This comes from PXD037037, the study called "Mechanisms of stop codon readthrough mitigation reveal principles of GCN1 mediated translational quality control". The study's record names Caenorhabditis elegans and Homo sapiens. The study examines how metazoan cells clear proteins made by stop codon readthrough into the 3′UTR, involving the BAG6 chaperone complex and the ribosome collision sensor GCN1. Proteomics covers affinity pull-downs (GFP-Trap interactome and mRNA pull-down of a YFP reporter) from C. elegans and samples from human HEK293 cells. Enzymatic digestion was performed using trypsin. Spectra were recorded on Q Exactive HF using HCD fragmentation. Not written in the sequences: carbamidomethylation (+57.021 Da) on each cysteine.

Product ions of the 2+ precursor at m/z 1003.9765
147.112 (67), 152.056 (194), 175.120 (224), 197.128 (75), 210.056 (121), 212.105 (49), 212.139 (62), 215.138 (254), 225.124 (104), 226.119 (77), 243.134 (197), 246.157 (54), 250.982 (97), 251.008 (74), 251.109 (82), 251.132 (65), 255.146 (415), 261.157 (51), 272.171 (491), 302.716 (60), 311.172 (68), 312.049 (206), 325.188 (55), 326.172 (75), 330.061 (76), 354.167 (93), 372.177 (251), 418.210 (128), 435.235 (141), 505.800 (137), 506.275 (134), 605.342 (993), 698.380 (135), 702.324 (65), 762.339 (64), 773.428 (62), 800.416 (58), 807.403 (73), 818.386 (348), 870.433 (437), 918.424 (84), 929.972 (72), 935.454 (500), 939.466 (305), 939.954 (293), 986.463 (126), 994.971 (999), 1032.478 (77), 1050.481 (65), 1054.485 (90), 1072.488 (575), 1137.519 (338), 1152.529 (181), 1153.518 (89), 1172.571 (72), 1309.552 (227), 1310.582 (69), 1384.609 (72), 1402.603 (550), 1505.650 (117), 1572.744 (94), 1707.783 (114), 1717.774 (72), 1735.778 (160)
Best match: EIEIGRGDSDQSDVAYPR (firm)
Modified residues: none
Calculated mass: 2005.9341 Da
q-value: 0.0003
Species: Caenorhabditis elegans
Measured neutral mass: 2005.938 Da
Matched peaks:
* 175.120 = y1
* 272.171 = y2
* 435.235 = y3
* 506.275 = y4
* 605.342 = y5
* 807.403 = y7
* 935.454 = y8
* 1050.481 = y9
* 1137.519 = y10
* 1309.552 = y12
* 818.386 = y15++
* 939.466 = y17++
* 243.134 = b2
* 372.177 = b3
* 698.380 = b6
* 870.433 = b8
* 1072.488 = b10
* 1402.603 = b13
* 1572.744 = b15
* 1735.778 = b16
* 255.146 = y2-NH3
* 418.210 = y3-NH3
* 918.424 = y8-NH3
* 1032.478 = y9-H2O
* 1505.650 = y14-NH3
* 225.124 = b2-H2O
* 354.167 = b3-H2O
* 1054.485 = b10-H2O
* 1384.609 = b13-H2O
* 1717.774 = b16-H2O
* 215.138 = a2
* 1707.783 = a16
* 994.971 = p-H2O++